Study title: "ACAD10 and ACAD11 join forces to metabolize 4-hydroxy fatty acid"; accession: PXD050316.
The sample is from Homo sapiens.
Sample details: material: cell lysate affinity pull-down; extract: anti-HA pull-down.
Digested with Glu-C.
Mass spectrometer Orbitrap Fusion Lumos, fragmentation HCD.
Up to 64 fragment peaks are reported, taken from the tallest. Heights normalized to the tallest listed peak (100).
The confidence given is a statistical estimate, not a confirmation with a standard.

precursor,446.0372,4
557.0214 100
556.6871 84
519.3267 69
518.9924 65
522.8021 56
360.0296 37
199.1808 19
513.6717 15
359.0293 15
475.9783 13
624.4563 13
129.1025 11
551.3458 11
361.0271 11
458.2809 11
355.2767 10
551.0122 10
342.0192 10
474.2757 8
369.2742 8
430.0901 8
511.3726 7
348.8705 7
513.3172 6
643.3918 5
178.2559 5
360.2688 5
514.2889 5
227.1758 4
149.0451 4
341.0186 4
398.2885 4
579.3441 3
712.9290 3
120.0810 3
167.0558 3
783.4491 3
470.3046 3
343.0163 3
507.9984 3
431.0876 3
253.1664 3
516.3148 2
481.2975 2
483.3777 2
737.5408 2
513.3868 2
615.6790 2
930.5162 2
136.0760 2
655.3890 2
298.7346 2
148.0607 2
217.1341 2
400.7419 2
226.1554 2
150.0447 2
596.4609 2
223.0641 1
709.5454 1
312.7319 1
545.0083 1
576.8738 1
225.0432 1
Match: LLIRKLPFQRLVRE
Certainty: near certain, 98%
Modified residues: none
Chemical formula: C83H145N25O18
Theoretical neutral mass: 1780.1199 Da
Error: -0.1 ppm
Share of listed intensity explained: 69%
Cleavages seen: 10 of 13
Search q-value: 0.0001
Order not fixed by the main ion series: Q9-R10, L11-R13
Fragment ions:
148.0607  y1
516.3148  y4
400.7419  y6^2
474.2757  y7^2
522.8021  y8^2
348.8705  y8^3
579.3441  y9^2
643.3918  y10^2
481.2975  y11^3
518.9924  y12^3
556.6871  y13^3
227.1758  b2
624.4563  b5
312.7319  b5^2
737.5408  b6
369.2742  b6^2
655.3890  y5-17
783.4491  y6-17
930.5162  y7-17
514.2889  y8-17^2
712.9290  y11-17^2
360.2688  b6-18^2
199.1808  a2
596.4609  a5
709.5454  a6
398.2885  IRK internal
511.3726  LIRK internal
120.0810  Imm-F
519.3267  y12^3 13C
557.0214  y13^3 13C